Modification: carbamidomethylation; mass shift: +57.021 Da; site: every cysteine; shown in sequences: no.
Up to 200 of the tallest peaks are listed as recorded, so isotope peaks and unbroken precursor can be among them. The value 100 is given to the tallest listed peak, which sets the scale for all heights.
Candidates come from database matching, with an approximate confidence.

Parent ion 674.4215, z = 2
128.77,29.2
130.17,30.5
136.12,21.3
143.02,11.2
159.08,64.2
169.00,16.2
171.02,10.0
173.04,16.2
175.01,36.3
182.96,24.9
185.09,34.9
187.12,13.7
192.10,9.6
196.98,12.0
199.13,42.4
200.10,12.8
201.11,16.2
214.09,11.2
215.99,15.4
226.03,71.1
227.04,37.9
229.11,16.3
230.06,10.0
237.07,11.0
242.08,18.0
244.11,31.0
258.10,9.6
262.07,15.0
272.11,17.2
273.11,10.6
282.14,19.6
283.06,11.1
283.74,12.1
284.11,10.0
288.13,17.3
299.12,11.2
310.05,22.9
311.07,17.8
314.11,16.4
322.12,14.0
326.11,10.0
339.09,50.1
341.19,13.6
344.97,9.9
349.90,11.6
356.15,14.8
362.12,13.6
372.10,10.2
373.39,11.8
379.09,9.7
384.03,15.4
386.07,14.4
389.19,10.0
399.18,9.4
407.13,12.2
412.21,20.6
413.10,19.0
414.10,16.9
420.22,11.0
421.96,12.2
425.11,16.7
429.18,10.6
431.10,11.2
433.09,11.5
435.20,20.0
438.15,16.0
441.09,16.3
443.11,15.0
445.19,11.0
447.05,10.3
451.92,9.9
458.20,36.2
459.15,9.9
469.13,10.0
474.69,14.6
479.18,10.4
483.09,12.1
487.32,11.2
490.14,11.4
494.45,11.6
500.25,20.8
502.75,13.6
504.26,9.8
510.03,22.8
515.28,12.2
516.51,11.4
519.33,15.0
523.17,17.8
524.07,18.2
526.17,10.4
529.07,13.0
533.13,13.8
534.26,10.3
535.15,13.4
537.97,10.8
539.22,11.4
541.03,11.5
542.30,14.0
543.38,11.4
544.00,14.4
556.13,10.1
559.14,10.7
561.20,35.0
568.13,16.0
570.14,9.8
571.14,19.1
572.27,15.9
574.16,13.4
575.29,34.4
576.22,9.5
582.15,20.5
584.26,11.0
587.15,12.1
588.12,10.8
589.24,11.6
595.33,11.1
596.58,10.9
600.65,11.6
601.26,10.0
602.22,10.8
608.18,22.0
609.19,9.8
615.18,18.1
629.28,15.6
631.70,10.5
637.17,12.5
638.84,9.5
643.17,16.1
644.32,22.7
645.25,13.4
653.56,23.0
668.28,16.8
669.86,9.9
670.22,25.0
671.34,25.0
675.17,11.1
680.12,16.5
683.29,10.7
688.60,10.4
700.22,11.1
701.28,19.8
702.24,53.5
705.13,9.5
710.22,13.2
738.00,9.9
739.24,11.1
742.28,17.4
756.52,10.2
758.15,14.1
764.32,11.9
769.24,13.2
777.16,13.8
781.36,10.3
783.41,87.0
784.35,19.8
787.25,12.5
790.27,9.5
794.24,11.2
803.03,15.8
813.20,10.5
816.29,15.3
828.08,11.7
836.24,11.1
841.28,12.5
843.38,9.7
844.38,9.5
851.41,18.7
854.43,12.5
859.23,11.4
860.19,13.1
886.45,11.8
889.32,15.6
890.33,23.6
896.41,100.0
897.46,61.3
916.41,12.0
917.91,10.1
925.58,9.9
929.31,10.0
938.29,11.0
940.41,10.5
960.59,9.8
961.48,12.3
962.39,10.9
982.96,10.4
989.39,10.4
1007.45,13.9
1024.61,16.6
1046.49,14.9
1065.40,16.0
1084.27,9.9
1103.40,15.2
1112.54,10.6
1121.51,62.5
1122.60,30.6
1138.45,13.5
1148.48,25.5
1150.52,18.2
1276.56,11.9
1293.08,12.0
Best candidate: LIPQLIVIRPAD 99%
Formula: C63H110N16O16; Precursor error: -0.1 ppm; Matched intensity: 16%; Bonds covered: 7 of 11; From protein: Transketolase (Tery_0450, Q119B5); Species: Trichodesmium erythraeum; Peptide ends: one end was not made by the enzyme
Annotated peaks:
199.13 → a_2
458.20 → y_4
459.15 → y_4+i
561.20 → y_10^2
571.14 → y_5
670.22 → y_6
783.41 → y_7
784.35 → y_7+i
896.41 → y_8
897.46 → y_8+i
1046.49 → b_9
1121.51 → y_10
1122.60 → y_10+i

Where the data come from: Taxon: Trichodesmium erythraeum IMS101. Recorded for this sample: strain: IMS101. Proteins were cut into peptides with trypsin. Recorded on Orbitrap Fusion. Fragment m/z values are accurate only to about 0.5.